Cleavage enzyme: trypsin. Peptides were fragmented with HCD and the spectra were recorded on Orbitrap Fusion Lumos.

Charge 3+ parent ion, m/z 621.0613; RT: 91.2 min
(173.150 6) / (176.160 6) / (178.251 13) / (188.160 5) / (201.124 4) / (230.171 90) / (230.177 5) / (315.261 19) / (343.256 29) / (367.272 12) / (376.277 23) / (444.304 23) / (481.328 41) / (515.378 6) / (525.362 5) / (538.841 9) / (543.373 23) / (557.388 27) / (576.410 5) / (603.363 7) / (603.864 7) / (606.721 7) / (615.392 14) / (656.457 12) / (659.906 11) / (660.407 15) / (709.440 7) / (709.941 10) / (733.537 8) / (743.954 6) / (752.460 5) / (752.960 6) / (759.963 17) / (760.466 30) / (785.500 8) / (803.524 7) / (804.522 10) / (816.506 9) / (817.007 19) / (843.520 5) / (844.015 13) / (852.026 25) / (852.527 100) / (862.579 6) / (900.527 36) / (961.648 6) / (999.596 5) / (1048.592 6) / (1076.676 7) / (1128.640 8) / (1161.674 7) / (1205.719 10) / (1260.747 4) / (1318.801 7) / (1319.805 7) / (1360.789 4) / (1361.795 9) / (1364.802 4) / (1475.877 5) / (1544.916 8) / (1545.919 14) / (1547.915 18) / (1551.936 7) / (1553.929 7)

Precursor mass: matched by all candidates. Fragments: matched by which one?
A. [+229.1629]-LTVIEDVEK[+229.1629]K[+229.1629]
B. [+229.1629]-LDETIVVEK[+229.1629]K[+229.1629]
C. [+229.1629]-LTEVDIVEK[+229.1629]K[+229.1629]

(A)
b and y ions that find a matching peak: 22 for A, 11 for B and 13 for C.

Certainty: very strong
Peak labels: y1 376.277 | y2 733.537 | y2++ 367.272 | y3 862.579 | y4 961.648 | y4++ 481.328 | y5 1076.676 | y5++ 538.841 | y6 1205.719 | y6++ 603.363 | y7 1318.801 | y7++ 659.906 | y8++ 709.440 | y9++ 759.963 | b1 343.256 | b2 444.304 | b3 543.373 | b4 656.457 | b5 785.500 | b6 900.527 | b7 999.596 | b8 1128.640 | b3-H2O 525.362 | a1 315.261 | a3 515.378 | precursor-NH3+++ 615.392 | intact tag 230.171 | y6++ isotope 603.864 | y7++ isotope 660.407 | y8++ isotope 709.941 | y9++ isotope 760.466 | y7 isotope 1319.805